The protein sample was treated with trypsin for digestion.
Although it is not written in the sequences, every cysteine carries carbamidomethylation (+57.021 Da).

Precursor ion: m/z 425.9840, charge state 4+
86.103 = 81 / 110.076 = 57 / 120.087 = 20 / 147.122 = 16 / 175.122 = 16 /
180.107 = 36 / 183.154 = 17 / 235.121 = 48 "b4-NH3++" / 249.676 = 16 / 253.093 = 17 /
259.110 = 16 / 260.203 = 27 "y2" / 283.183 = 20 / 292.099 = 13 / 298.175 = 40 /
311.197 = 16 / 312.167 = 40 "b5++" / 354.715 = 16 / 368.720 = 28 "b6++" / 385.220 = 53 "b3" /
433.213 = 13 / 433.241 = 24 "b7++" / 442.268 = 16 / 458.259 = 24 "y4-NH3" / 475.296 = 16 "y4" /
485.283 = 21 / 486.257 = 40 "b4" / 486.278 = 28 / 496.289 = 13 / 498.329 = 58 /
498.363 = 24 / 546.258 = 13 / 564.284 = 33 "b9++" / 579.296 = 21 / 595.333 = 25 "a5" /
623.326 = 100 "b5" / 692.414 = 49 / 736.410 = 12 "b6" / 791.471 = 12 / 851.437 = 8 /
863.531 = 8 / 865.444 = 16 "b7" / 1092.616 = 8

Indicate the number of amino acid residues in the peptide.
Number of residues: 14.

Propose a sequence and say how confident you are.
RLDTHLEFDVNTLK, 0.99

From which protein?
Arginine--tRNA ligase (argS, P56128, Helicobacter pylori), residues 399 to 412.

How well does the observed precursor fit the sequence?
From the calculated m/z, 425.9796, an error of +10.3 ppm follows.

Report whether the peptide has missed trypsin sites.
1 skipped, after R1.

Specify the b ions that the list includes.
b3, b4, b5, b6, b7 and b9.